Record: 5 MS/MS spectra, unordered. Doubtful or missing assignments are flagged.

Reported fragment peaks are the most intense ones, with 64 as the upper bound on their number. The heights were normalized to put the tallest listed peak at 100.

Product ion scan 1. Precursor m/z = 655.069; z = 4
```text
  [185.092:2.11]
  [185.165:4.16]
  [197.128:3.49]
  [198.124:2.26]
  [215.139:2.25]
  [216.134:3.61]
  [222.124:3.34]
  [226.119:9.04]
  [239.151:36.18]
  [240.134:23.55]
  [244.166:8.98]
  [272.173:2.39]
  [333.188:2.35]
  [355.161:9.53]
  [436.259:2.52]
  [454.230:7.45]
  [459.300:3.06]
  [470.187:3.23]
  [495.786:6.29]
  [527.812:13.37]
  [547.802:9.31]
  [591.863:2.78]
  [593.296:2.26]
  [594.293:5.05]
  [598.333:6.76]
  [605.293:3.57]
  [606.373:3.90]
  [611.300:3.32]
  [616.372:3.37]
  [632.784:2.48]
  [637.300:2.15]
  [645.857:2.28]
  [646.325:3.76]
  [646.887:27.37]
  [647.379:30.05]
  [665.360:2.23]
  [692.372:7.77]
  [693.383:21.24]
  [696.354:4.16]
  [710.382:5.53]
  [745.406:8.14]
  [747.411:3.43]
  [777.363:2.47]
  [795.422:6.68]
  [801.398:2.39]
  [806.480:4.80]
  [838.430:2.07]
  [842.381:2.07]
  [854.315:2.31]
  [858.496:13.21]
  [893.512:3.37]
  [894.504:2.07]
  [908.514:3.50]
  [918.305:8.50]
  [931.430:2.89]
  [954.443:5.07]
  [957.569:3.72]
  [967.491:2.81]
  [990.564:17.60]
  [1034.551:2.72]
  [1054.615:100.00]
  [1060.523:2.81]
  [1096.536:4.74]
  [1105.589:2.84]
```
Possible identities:
  QKPQEVPQEN[Deamidated]GM[Oxidation]EDPSISFSKPK [fairly high]
Marked peaks:
```text
  [185.092:2.11] [n/a]
  [185.165:4.16] [n/a]
  [197.128:3.49] [n/a]
  [198.124:2.26] [n/a]
  [215.139:2.25] [n/a]
  [216.134:3.61] [n/a]
  [222.124:3.34] [n/a]
  [226.119:9.04] [n/a]
  [239.151:36.18] [b2-H2O]
  [240.134:23.55] [b2-NH3]
  [244.166:8.98] [y2]
  [272.173:2.39] [n/a]
  [333.188:2.35] [n/a]
  [355.161:9.53] [internal PQE]
  [436.259:2.52] [n/a]
  [454.230:7.45] [internal PQEV]
  [459.300:3.06] [y4]
  [470.187:3.23] [internal PQEN[Deamidated]]
  [495.786:6.29] [y9²⁺]
  [527.812:13.37] [n/a]
  [547.802:9.31] [n/a]
  [591.863:2.78] [n/a]
  [593.296:2.26] [n/a]
  [594.293:5.05] [b5-NH3]
  [598.333:6.76] [n/a]
  [605.293:3.57] [n/a]
  [606.373:3.90] [n/a]
  [611.300:3.32] [n/a]
  [616.372:3.37] [n/a]
  [632.784:2.48] [n/a]
  [637.300:2.15] [n/a]
  [645.857:2.28] [n/a]
  [646.325:3.76] [n/a]
  [646.887:27.37] [n/a]
  [647.379:30.05] [n/a]
  [665.360:2.23] [n/a]
  [692.372:7.77] [b6-H2O]
  [693.383:21.24] [n/a]
  [696.354:4.16] [n/a]
  [710.382:5.53] [b6]
  [745.406:8.14] [n/a]
  [747.411:3.43] [n/a]
  [777.363:2.47] [y14²⁺]
  [795.422:6.68] [n/a]
  [801.398:2.39] [n/a]
  [806.480:4.80] [y7]
  [838.430:2.07] [n/a]
  [842.381:2.07] [n/a]
  [854.315:2.31] [n/a]
  [858.496:13.21] [n/a]
  [893.512:3.37] [y8]
  [894.504:2.07] [n/a]
  [908.514:3.50] [n/a]
  [918.305:8.50] [n/a]
  [931.430:2.89] [n/a]
  [954.443:5.07] [y17²⁺]
  [957.569:3.72] [n/a]
  [967.491:2.81] [n/a]
  [990.564:17.60] [y9]
  [1034.551:2.72] [n/a]
  [1054.615:100.00] [n/a]
  [1060.523:2.81] [n/a]
  [1096.536:4.74] [n/a]
  [1105.589:2.84] [y10]
```

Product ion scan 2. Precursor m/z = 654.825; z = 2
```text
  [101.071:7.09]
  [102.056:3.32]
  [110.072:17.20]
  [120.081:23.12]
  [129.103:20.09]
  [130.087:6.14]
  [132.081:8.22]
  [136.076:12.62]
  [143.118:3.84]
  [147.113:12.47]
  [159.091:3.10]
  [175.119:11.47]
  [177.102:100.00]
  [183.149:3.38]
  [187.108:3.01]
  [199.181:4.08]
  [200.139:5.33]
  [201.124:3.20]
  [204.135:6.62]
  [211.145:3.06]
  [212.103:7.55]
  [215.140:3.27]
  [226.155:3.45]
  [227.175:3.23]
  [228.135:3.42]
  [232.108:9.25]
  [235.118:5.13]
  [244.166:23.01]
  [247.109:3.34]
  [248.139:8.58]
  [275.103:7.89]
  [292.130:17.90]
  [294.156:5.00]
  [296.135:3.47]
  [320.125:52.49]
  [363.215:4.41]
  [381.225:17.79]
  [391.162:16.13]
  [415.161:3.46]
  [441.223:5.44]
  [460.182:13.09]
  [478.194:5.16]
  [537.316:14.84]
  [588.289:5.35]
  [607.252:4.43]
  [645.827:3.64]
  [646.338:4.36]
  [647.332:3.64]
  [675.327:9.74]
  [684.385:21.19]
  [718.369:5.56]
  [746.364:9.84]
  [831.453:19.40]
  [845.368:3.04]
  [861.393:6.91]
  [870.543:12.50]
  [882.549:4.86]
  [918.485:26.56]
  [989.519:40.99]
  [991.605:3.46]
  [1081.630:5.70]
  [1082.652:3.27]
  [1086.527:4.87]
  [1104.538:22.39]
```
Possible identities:
  [Carbamidomethyl]-FDASFFGVHPK [medium]
Marked peaks:
```text
  [101.071:7.09] [n/a]
  [102.056:3.32] [n/a]
  [110.072:17.20] [H immonium]
  [120.081:23.12] [F immonium]
  [129.103:20.09] [y1-H2O]
  [130.087:6.14] [y1-NH3]
  [132.081:8.22] [n/a]
  [136.076:12.62] [n/a]
  [143.118:3.84] [n/a]
  [147.113:12.47] [y1]
  [159.091:3.10] [n/a]
  [175.119:11.47] [n/a]
  [177.102:100.00] [a1]
  [183.149:3.38] [n/a]
  [187.108:3.01] [n/a]
  [199.181:4.08] [n/a]
  [200.139:5.33] [n/a]
  [201.124:3.20] [n/a]
  [204.135:6.62] [n/a]
  [211.145:3.06] [n/a]
  [212.103:7.55] [n/a]
  [215.140:3.27] [n/a]
  [226.155:3.45] [y2-H2O]
  [227.175:3.23] [n/a]
  [228.135:3.42] [n/a]
  [232.108:9.25] [n/a]
  [235.118:5.13] [internal HP]
  [244.166:23.01] [y2]
  [247.109:3.34] [n/a]
  [248.139:8.58] [n/a]
  [275.103:7.89] [n/a]
  [292.130:17.90] [a2]
  [294.156:5.00] [internal GVH]
  [296.135:3.47] [n/a]
  [320.125:52.49] [b2]
  [363.215:4.41] [y3-H2O]
  [381.225:17.79] [y3]
  [391.162:16.13] [b3]
  [415.161:3.46] [n/a]
  [441.223:5.44] [internal FGVH]
  [460.182:13.09] [b4-H2O]
  [478.194:5.16] [b4]
  [537.316:14.84] [y5]
  [588.289:5.35] [n/a]
  [607.252:4.43] [b5-H2O]
  [645.827:3.64] [n/a]
  [646.338:4.36] [n/a]
  [647.332:3.64] [n/a]
  [675.327:9.74] [n/a]
  [684.385:21.19] [y6]
  [718.369:5.56] [n/a]
  [746.364:9.84] [n/a]
  [831.453:19.40] [y7]
  [845.368:3.04] [n/a]
  [861.393:6.91] [n/a]
  [870.543:12.50] [n/a]
  [882.549:4.86] [n/a]
  [918.485:26.56] [y8]
  [989.519:40.99] [y9]
  [991.605:3.46] [n/a]
  [1081.630:5.70] [n/a]
  [1082.652:3.27] [n/a]
  [1086.527:4.87] [n/a]
  [1104.538:22.39] [n/a]
```

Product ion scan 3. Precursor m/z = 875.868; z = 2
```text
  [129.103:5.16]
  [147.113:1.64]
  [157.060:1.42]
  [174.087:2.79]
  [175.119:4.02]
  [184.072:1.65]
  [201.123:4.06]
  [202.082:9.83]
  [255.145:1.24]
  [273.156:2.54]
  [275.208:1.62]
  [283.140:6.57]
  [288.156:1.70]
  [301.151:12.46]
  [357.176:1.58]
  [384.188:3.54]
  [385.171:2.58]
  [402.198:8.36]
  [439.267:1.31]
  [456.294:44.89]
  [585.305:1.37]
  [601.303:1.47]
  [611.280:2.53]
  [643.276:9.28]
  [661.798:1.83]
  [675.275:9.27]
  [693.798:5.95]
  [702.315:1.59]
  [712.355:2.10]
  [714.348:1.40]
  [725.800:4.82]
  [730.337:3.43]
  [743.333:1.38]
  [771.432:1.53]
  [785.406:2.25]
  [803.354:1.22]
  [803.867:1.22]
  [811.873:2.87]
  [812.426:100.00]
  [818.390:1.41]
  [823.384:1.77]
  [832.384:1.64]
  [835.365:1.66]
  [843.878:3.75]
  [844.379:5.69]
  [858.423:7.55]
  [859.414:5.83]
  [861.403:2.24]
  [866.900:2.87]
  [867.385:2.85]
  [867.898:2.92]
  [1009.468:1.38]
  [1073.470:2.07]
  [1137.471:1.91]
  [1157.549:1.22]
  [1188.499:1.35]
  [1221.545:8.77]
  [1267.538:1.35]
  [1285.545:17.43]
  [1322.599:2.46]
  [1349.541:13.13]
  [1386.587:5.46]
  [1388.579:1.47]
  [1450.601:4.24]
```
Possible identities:
  NSVTPDM[Oxidation]MEEM[Dioxidation]YKK [low]
  NSVTPDMM[Oxidation]EEM[Dioxidation]YKK [low]
Marked peaks (best match):
```text
  [129.103:5.16] [y1-H2O]
  [147.113:1.64] [y1]
  [157.060:1.42] [n/a]
  [174.087:2.79] [a2]
  [175.119:4.02] [n/a]
  [184.072:1.65] [b2-H2O]
  [201.123:4.06] [n/a]
  [202.082:9.83] [b2]
  [255.145:1.24] [n/a]
  [273.156:2.54] [a3]
  [275.208:1.62] [y2]
  [283.140:6.57] [b3-H2O]
  [288.156:1.70] [internal SVT]
  [301.151:12.46] [b3]
  [357.176:1.58] [n/a]
  [384.188:3.54] [b4-H2O]
  [385.171:2.58] [b4-NH3]
  [402.198:8.36] [b4]
  [439.267:1.31] [n/a]
  [456.294:44.89] [n/a]
  [585.305:1.37] [n/a]
  [601.303:1.47] [y4]
  [611.280:2.53] [n/a]
  [643.276:9.28] [y10-CH4SO²⁺]
  [661.798:1.83] [n/a]
  [675.275:9.27] [y10²⁺]
  [693.798:5.95] [y11-CH4SO²⁺]
  [702.315:1.59] [n/a]
  [712.355:2.10] [n/a]
  [714.348:1.40] [n/a]
  [725.800:4.82] [y11²⁺]
  [730.337:3.43] [n/a]
  [743.333:1.38] [n/a]
  [771.432:1.53] [n/a]
  [785.406:2.25] [n/a]
  [803.354:1.22] [n/a]
  [803.867:1.22] [n/a]
  [811.873:2.87] [n/a]
  [812.426:100.00] [n/a]
  [818.390:1.41] [n/a]
  [823.384:1.77] [n/a]
  [832.384:1.64] [n/a]
  [835.365:1.66] [n/a]
  [843.878:3.75] [prec-CH4SO²⁺]
  [844.379:5.69] [prec-CH4SO²⁺ isotope]
  [858.423:7.55] [n/a]
  [859.414:5.83] [n/a]
  [861.403:2.24] [n/a]
  [866.900:2.87] [n/a]
  [867.385:2.85] [n/a]
  [867.898:2.92] [n/a]
  [1009.468:1.38] [n/a]
  [1073.470:2.07] [y8-CH4SO]
  [1137.471:1.91] [y8]
  [1157.549:1.22] [n/a]
  [1188.499:1.35] [y9-CH4SO]
  [1221.545:8.77] [n/a]
  [1267.538:1.35] [n/a]
  [1285.545:17.43] [y10-CH4SO]
  [1322.599:2.46] [n/a]
  [1349.541:13.13] [y10]
  [1386.587:5.46] [y11-CH4SO]
  [1388.579:1.47] [n/a]
  [1450.601:4.24] [y11]
```

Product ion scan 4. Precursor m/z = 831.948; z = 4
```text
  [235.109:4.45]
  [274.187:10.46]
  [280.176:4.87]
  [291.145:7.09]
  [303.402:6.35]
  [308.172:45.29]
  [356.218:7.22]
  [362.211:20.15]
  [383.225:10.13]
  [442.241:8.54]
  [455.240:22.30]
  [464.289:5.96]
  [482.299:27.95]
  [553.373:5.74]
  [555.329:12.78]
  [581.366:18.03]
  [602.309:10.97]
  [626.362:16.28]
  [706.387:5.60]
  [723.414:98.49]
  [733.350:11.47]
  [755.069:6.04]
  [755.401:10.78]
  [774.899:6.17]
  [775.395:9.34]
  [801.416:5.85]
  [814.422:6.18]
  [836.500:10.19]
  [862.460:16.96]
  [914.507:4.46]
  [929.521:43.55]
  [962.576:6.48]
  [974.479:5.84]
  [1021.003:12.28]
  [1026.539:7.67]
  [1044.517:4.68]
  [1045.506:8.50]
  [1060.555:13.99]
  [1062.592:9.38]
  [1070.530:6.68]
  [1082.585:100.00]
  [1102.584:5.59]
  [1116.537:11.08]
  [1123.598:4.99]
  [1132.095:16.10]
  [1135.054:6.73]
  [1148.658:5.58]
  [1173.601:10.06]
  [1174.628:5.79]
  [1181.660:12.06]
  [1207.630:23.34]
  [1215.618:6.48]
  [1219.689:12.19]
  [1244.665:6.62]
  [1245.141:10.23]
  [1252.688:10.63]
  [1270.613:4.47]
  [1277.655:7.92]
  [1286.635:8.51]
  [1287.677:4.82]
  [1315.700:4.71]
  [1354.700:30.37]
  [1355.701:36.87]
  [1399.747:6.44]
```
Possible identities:
  VLLSLEHGLWAPNLHFHSPNPEIPALLD[Dehydrated]GR [very low]
Marked peaks:
```text
  [235.109:4.45] [n/a]
  [274.187:10.46] [n/a]
  [280.176:4.87] [n/a]
  [291.145:7.09] [n/a]
  [303.402:6.35] [n/a]
  [308.172:45.29] [internal HGL]
  [356.218:7.22] [n/a]
  [362.211:20.15] [y7²⁺]
  [383.225:10.13] [n/a]
  [442.241:8.54] [y4]
  [455.240:22.30] [n/a]
  [464.289:5.96] [n/a]
  [482.299:27.95] [n/a]
  [553.373:5.74] [n/a]
  [555.329:12.78] [y5]
  [581.366:18.03] [n/a]
  [602.309:10.97] [n/a]
  [626.362:16.28] [y6]
  [706.387:5.60] [y7-NH3]
  [723.414:98.49] [y7]
  [733.350:11.47] [n/a]
  [755.069:6.04] [b20³⁺]
  [755.401:10.78] [b20³⁺ isotope]
  [774.899:6.17] [n/a]
  [775.395:9.34] [n/a]
  [801.416:5.85] [n/a]
  [814.422:6.18] [y15-NH3²⁺]
  [836.500:10.19] [y8]
  [862.460:16.96] [n/a]
  [914.507:4.46] [b16²⁺]
  [929.521:43.55] [n/a]
  [962.576:6.48] [b9]
  [974.479:5.84] [n/a]
  [1021.003:12.28] [n/a]
  [1026.539:7.67] [b18²⁺]
  [1044.517:4.68] [n/a]
  [1045.506:8.50] [n/a]
  [1060.555:13.99] [n/a]
  [1062.592:9.38] [y10]
  [1070.530:6.68] [n/a]
  [1082.585:100.00] [n/a]
  [1102.584:5.59] [n/a]
  [1116.537:11.08] [n/a]
  [1123.598:4.99] [b20-NH3²⁺]
  [1132.095:16.10] [b20²⁺]
  [1135.054:6.73] [n/a]
  [1148.658:5.58] [b10]
  [1173.601:10.06] [y21-NH3²⁺]
  [1174.628:5.79] [n/a]
  [1181.660:12.06] [n/a]
  [1207.630:23.34] [n/a]
  [1215.618:6.48] [n/a]
  [1219.689:12.19] [b11]
  [1244.665:6.62] [n/a]
  [1245.141:10.23] [b22²⁺]
  [1252.688:10.63] [n/a]
  [1270.613:4.47] [n/a]
  [1277.655:7.92] [n/a]
  [1286.635:8.51] [n/a]
  [1287.677:4.82] [n/a]
  [1315.700:4.71] [n/a]
  [1354.700:30.37] [n/a]
  [1355.701:36.87] [n/a]
  [1399.747:6.44] [n/a]
```

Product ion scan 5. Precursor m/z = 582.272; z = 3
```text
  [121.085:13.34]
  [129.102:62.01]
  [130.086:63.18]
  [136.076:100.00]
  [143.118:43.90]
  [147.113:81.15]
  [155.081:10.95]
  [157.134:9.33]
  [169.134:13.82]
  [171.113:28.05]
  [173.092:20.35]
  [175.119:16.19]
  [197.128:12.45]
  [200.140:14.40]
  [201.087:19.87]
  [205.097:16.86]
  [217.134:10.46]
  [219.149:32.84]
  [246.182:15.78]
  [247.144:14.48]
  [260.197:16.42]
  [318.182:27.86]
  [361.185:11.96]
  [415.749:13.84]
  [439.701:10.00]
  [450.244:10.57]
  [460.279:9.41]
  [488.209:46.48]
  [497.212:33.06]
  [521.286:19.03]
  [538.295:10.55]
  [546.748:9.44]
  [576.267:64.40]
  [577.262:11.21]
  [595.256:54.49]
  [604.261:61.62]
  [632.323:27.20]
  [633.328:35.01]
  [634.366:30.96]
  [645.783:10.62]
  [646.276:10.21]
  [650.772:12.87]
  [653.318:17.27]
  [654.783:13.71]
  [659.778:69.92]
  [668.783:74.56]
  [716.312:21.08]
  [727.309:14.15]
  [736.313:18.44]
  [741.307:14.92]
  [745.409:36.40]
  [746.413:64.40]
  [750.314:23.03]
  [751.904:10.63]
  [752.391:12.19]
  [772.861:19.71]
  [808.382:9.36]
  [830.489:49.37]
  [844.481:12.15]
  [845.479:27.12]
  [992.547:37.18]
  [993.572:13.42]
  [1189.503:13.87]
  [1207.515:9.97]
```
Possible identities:
  EALLGVQEDVDEYVK and a calcium ion in place of two protons (+37.947 Da), position not fixed by the fragments [fairly high]
Marked peaks:
```text
  [121.085:13.34] [n/a]
  [129.102:62.01] [y1-H2O]
  [130.086:63.18] [y1-NH3]
  [136.076:100.00] [Y immonium]
  [143.118:43.90] [n/a]
  [147.113:81.15] [y1]
  [155.081:10.95] [n/a]
  [157.134:9.33] [n/a]
  [169.134:13.82] [n/a]
  [171.113:28.05] [n/a]
  [173.092:20.35] [a2]
  [175.119:16.19] [n/a]
  [197.128:12.45] [n/a]
  [200.140:14.40] [n/a]
  [201.087:19.87] [b2]
  [205.097:16.86] [n/a]
  [217.134:10.46] [n/a]
  [219.149:32.84] [n/a]
  [246.182:15.78] [y2]
  [247.144:14.48] [n/a]
  [260.197:16.42] [n/a]
  [318.182:27.86] [n/a]
  [361.185:11.96] [n/a]
  [415.749:13.84] [n/a]
  [439.701:10.00] [n/a]
  [450.244:10.57] [n/a]
  [460.279:9.41] [n/a]
  [488.209:46.48] [n/a]
  [497.212:33.06] [n/a]
  [521.286:19.03] [n/a]
  [538.295:10.55] [y4]
  [546.748:9.44] [n/a]
  [576.267:64.40] [prec-H2O³⁺]
  [577.262:11.21] [n/a]
  [595.256:54.49] [n/a]
  [604.261:61.62] [n/a]
  [632.323:27.20] [n/a]
  [633.328:35.01] [n/a]
  [634.366:30.96] [n/a]
  [645.783:10.62] [n/a]
  [646.276:10.21] [n/a]
  [650.772:12.87] [y11-H2O²⁺]
  [653.318:17.27] [y5]
  [654.783:13.71] [n/a]
  [659.778:69.92] [y11²⁺]
  [668.783:74.56] [n/a]
  [716.312:21.08] [y12²⁺]
  [727.309:14.15] [n/a]
  [736.313:18.44] [n/a]
  [741.307:14.92] [n/a]
  [745.409:36.40] [n/a]
  [746.413:64.40] [n/a]
  [750.314:23.03] [n/a]
  [751.904:10.63] [n/a]
  [752.391:12.19] [y6]
  [772.861:19.71] [y13²⁺]
  [808.382:9.36] [y14²⁺]
  [830.489:49.37] [n/a]
  [844.481:12.15] [n/a]
  [845.479:27.12] [n/a]
  [992.547:37.18] [n/a]
  [993.572:13.42] [n/a]
  [1189.503:13.87] [b11-H2O]
  [1207.515:9.97] [b11]
```

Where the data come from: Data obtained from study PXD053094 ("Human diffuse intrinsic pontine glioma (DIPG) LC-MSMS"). Sample source (organism): Homo sapiens. Recorded for this sample: material: anti-Flag immunoprecipitate from whole-cell lysate; extract: Flag affinity pull-down, SDS-PAGE gel bands. enzyme=trypsin. Measured on Q Exactive HF (HCD).